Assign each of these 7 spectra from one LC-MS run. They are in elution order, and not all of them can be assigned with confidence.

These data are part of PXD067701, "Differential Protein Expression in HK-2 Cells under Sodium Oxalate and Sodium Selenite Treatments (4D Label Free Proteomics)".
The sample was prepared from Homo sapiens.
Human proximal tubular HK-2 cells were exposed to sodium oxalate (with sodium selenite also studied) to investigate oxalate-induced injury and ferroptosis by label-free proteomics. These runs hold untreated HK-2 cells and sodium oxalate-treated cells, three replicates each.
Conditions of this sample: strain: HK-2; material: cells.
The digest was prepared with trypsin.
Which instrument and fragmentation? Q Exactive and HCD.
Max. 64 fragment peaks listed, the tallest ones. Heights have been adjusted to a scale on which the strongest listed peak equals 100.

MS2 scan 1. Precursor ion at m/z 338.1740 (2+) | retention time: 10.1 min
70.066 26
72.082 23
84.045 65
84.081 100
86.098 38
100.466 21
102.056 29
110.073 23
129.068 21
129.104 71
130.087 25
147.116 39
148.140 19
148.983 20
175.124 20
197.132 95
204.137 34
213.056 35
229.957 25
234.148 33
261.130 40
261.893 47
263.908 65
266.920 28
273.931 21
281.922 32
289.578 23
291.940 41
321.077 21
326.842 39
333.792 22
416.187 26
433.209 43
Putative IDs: {"TPSEGGK": 0.60}
Identified fragments:
P immonium	70.066
E-H2O immonium	84.045
K-NH3 immonium	84.081
E immonium	102.056
y1-NH3	130.087
y2	204.137

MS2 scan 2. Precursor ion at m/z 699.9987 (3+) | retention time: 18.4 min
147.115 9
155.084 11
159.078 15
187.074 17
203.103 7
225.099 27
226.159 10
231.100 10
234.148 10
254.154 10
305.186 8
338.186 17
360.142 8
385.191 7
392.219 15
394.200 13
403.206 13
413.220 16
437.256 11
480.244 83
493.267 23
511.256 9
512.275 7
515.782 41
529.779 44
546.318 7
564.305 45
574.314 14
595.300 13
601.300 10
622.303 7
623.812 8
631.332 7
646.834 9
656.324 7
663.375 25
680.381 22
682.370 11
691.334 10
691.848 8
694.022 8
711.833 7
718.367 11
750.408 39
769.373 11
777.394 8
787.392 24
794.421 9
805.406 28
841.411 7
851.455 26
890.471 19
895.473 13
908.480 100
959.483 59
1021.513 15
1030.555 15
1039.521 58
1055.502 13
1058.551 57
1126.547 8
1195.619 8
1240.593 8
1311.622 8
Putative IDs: {"GETEELQANAC(cam)TNPAVHEK": 0.90}
Formula: C85H136N26O34S
Explained intensity: 14%
Identified fragments:
y1	147.115
a2	159.078
b2	187.074
y3	413.220
y12²⁺	656.324
y6	680.381
y13-NH3²⁺	711.833
y7-NH3	777.394
y7	794.421
y15²⁺	841.411
y8	895.473
y9	1055.502
y10	1126.547
y11	1240.593
y12	1311.622
Looks chimeric with: SHLVHGSSPGVMGTSVATSASK (3+, m/z 699.69): b2 225.099, y2 234.148, y3 305.186, b3 338.186, y4 392.219, b4 437.256, y5 493.267, y6 564.305, b5 574.314, y7 663.375, b7 718.367, y8 750.408, b8 805.406, y9 851.455, y10 908.480, b10 959.483, y11 1039.521, b11 1058.551, y13 1195.619

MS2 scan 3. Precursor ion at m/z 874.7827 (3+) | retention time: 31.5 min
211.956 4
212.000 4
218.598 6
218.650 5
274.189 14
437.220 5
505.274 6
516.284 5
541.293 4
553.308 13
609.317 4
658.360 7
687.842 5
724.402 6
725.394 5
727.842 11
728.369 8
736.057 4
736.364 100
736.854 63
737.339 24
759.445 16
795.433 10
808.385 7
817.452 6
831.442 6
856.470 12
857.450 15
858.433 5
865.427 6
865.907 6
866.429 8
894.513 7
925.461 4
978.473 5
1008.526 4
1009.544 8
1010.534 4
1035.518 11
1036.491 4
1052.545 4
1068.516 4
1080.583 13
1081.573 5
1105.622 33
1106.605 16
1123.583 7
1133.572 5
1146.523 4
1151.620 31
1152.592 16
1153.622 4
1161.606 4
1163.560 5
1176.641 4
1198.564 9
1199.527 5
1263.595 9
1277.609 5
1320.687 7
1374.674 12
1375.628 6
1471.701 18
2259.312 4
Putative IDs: {"LLSHSSVAVDAAPPNQGGLATC(cam)SDVR": 0.90}
Formula: C109H180N34O39S
Explained intensity: 47%
Identified fragments:
y2	274.189
internal PPNQ	437.220
b10²⁺	505.274
y13²⁺	687.842
b7	724.402
y14-NH3²⁺	727.842
y14²⁺	736.364
y6	737.339
b8	795.433
y7	808.385
b9	894.513
y9	978.473
b10	1009.544
y10	1035.518
b11	1080.583
y11-NH3	1146.523
b12	1151.620
y11	1163.560
y24²⁺	1198.564
y12	1277.609
y13	1374.674
y14	1471.701

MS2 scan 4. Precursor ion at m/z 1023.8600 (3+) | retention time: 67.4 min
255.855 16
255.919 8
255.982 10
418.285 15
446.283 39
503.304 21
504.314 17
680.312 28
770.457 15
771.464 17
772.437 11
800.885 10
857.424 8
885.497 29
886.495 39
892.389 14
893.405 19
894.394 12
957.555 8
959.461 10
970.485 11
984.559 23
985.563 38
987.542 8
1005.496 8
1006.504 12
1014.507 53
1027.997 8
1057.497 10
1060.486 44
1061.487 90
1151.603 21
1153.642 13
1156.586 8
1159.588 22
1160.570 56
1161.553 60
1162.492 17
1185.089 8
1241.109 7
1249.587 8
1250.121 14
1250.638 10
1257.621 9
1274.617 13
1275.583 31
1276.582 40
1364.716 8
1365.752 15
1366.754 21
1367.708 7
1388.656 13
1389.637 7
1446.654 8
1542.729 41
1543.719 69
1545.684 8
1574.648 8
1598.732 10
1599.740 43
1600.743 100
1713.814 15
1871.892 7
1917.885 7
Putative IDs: {"VGGASSLENTVDLHISNSHPLSLTSDQYK": 0.60}
Identified fragments:
y17²⁺	970.485
y18²⁺	1027.997
y10	1151.603
b23-NH3²⁺	1156.586
y21²⁺	1185.089
y22-NH3²⁺	1241.109
y22²⁺	1249.587
b25-H2O²⁺	1250.121
b25-NH3²⁺	1250.638

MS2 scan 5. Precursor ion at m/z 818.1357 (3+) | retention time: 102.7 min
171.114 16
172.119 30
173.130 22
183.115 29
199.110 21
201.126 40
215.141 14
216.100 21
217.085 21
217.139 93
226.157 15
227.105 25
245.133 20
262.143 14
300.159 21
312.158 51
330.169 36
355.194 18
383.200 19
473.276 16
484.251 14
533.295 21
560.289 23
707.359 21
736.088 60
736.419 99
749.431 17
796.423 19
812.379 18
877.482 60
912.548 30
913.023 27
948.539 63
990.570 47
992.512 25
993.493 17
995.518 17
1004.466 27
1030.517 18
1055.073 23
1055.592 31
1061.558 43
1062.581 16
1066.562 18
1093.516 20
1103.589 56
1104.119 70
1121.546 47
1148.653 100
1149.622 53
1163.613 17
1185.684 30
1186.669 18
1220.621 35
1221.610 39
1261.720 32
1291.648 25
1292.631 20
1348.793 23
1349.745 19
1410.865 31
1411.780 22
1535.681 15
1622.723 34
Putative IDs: {"KPLQPEVGEAPLKASLPEPGAPAR": 0.50}
Identified fragments:
y4-NH3²⁺	199.110
b2	226.157
y11²⁺	533.295
b21²⁺	1055.592
b22²⁺	1104.119

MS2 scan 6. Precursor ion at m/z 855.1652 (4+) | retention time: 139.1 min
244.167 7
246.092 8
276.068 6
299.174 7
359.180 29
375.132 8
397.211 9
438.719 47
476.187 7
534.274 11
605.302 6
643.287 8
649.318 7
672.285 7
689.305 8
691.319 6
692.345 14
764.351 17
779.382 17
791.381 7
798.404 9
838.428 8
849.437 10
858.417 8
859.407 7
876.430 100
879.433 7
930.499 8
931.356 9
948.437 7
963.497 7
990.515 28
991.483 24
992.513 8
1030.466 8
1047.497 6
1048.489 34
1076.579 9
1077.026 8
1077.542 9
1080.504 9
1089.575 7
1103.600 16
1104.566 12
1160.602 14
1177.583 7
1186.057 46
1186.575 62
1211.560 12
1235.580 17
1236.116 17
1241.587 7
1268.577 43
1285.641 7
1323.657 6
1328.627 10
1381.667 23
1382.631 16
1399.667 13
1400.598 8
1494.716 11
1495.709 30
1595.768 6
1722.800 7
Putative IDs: {"NLMNTDC(cam)VVPDWLHDIILGYGDPSSAHYSK": 0.90}
Formula: C151H225N39O48S2
Explained intensity: 54%
Identified fragments:
internal MN	246.092
internal DC(cam)	276.068
b3	359.180
y3	397.211
y8²⁺	438.719
internal TDC(cam)V	476.187
y4	534.274
y5	605.302
internal PSSAHY	643.287
internal PDWLH	649.318
b6-NH3	672.285
b6	689.305
y13²⁺	691.319
y6	692.345
y7	779.382
y8-H2O	858.417
y8-NH3	859.407
y8	876.430
b8-NH3	931.356
y10-H2O	1030.466
y10	1048.489
y21-NH3²⁺	1177.583
y21²⁺	1186.057
y11	1211.560
y12	1268.577
y13	1381.667
y14	1494.716
y28²⁺	1595.768
y16	1722.800

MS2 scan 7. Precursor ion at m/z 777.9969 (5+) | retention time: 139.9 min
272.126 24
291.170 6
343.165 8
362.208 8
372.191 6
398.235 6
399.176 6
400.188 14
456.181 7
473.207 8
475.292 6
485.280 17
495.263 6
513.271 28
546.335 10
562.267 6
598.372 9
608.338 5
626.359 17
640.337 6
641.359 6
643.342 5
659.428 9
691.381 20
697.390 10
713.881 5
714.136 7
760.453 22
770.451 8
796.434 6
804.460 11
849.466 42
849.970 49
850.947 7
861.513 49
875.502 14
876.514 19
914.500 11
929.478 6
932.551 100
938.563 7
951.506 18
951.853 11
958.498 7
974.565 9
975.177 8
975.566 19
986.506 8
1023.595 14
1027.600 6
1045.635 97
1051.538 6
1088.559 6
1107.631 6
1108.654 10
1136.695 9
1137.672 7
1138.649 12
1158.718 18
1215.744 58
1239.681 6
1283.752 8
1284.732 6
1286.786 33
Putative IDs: {"FHLTPLSYETLEFASGFASEQC(cam)PEGIVAISTNTLR": 0.60}
Identified fragments:
y4-H2O	485.280
y6	691.381
b7	796.434
y7	804.460
y8	875.502
y17-NH3²⁺	929.478
y9	974.565
b9	1088.559